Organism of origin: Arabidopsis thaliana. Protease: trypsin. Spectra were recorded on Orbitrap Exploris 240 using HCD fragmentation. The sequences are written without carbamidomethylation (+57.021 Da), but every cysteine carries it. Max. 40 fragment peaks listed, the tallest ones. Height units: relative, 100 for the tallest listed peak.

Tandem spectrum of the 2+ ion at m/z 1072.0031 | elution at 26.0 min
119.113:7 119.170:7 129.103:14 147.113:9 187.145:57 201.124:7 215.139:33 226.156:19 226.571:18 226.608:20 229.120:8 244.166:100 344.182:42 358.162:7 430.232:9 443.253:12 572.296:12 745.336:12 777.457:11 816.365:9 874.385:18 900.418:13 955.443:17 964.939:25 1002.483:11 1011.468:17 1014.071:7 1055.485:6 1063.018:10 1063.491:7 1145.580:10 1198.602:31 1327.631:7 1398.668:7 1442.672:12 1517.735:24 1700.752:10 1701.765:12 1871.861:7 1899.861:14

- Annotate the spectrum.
  129.103 -> y(1)-H2O+; 147.113 -> y(1)+; 187.145 -> a(2)+; 201.124 -> internal EV-CO; 215.139 -> b(2)+; 226.156 -> y(2)-H2O+; 229.120 -> internal EV; 244.166 -> y(2)+; 344.182 -> b(3)+; 358.162 -> internal EVE; 430.232 -> y(4)+; 443.253 -> b(4)+; 572.296 -> b(5)+; 745.336 -> y(7)+; 816.365 -> b(7)+; 874.385 -> y(8)+; 900.418 -> y(16)++; 964.939 -> y(17)++; 1002.483 -> y(9)+; 1063.491 -> p-NH3++; 1198.602 -> y(11)+; 1327.631 -> y(12)+; 1398.668 -> b(12)+; 1442.672 -> y(13)+; 1700.752 -> y(15)+; 1701.765 -> y(15)+ isotope; 1899.861 -> b(17)+

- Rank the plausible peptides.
  TIEVEEDEPVKEGEEGEPK, probability 99%

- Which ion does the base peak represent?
  That's y(2)+ at m/z 244.166, in other words the last 2 residues (PK), charge 1+.

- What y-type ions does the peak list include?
  y1, y2, y4, y7, y8, y9, y11, y12, y13, y15, y16 and y17.

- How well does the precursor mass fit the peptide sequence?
  The deviation from the calculated m/z of 1071.9999 is +3.0 ppm.

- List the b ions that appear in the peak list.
  b2, b3, b4, b5, b7, b12 and b17.